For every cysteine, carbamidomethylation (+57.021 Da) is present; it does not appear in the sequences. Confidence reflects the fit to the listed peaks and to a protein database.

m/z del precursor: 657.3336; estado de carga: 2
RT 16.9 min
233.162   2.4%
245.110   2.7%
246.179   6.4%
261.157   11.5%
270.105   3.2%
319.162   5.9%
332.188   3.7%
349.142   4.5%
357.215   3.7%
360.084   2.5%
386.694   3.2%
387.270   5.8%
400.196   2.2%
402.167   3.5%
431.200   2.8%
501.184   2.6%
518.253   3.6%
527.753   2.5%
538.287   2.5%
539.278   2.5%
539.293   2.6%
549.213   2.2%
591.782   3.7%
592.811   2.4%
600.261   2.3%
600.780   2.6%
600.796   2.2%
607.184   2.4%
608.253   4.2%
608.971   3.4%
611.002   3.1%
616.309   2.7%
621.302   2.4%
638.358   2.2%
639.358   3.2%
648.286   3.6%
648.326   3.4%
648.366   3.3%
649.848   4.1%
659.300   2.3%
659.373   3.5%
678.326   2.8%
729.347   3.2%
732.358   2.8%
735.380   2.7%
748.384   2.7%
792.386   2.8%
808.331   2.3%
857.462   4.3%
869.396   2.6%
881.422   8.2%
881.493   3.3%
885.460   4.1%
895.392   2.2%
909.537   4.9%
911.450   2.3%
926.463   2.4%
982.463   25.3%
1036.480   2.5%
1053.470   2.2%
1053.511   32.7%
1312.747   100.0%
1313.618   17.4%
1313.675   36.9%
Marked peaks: 246.179 = y2 +VK, 538.287 = y4 +YE, 881.422 = y7 +DEV, 982.463 = y8 +T, 1053.511 = y9 +A, 600.796 = y10^2 +F, 261.157 = b2 +LF, 357.215 = y3-18, 748.384 = y6-18, 1036.480 = y9-17, 518.253 = y9-18^2, 591.782 = y10-18^2, 659.300 = b6-18, 233.162 = a2, 648.326 = precursor-18^2
Suggested sequence: LFATDEVYEVK, confident, 99%
Formula: C61H92N12O20; Monoisotopic mass: 1312.6551 Da; Precursor error: -1.9 ppm; Cleavages seen: 6 of 10; Protein match: Elongation factor 4 (lepA, B2UQX7); Position in protein: 227-237

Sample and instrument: Sample source (organism): Akkermansia muciniphila ATCC BAA-835. The study asks how glycans shape growth and protein expression of Akkermansia muciniphila, Bifidobacterium breve and Bifidobacterium longum in monoculture and pairwise co-culture. Cultures were grown anaerobically for 24 h in BHI base medium alone or with glucose + N-acetylglucosamine, mucin or arabinoxylan, with three biological replicates each, and analysed by label-free proteomics. Sample details: strain: ATCC BAA-835; treatment: monoculture; medium: BHI base medium; material: cell pellet; time: 24 h. The proteins had been digested by trypsin. Instrument of acquisition: timsTOF Pro.